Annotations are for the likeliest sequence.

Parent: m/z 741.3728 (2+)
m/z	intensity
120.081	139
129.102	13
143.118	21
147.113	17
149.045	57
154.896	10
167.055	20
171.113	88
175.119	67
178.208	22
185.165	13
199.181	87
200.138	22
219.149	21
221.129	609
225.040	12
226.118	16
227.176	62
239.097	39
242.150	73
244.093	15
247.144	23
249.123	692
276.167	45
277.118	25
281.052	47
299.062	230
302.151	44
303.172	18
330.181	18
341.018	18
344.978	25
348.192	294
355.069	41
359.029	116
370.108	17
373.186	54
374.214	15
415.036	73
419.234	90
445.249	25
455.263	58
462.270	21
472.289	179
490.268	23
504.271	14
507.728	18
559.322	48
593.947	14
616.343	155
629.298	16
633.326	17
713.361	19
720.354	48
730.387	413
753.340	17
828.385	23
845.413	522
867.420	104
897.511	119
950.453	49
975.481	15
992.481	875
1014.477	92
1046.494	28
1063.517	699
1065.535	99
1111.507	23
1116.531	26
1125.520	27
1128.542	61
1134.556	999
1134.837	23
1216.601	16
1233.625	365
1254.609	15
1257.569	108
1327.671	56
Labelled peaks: 175.12 y_1 +R, 276.17 y_2 +T, 472.29 y_4 +PV, 559.32 y_5 +S, 616.34 y_6 +G, 730.39 y_7 +N, 845.41 y_8 +D, 992.48 y_9 +F, 1063.52 y_10 +A, 1134.56 y_11 +A, 1233.63 y_12 +V, 249.12 b_2 +TF, 348.19 b_3 +V, 419.23 b_4 +A, 490.27 b_5 +A, 455.26 y_4-NH3, 713.36 y_7-NH3, 828.39 y_8-NH3, 1046.49 y_10-NH3, 1216.60 y_12-NH3, 330.18 b_3-H2O, 221.13 a_2, 462.27 a_5, 143.12 internal VA-CO, 171.11 internal VA, 219.15 internal FV-CO, 242.15 internal VAA, 247.14 internal FV, 120.08 imm F
Candidate: TFVAAFDNGSPVTR (firm)
Chemical formula: C66H100N18O21
Theoretical neutral mass: 1480.7310 Da
Precursor mass error: +0.0 ppm
Intensity explained: 76%
Backbone bonds with an ion: 11 of 13
From protein: Cytochrome b-c1 complex subunit 2, mitochondrial-like (LOC113496410, A0A7E5VSY1)
Position in protein: 41-54
Taxon: Trichoplusia ni
Precursor neutral mass: 1480.731 Da
Order not fixed by the main ion series: T1-F2, P11-V12

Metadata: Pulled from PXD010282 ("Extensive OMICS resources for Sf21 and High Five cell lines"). Species listed for the study: Spodoptera frugiperda and Trichoplusia ni. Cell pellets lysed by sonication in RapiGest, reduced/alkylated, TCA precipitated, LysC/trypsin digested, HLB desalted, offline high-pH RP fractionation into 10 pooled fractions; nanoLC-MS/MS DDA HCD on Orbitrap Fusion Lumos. The sample: strain: High Five; material: cells; extract: tryptic peptides, high pH reversed-phase prefractionated; method: MaxQuant Andromeda peak list, HCD FTMS. Protein cleavage by trypsin. The peak lists were processed by MaxQuant, which moves fragments of known charge to their 1+ m/z.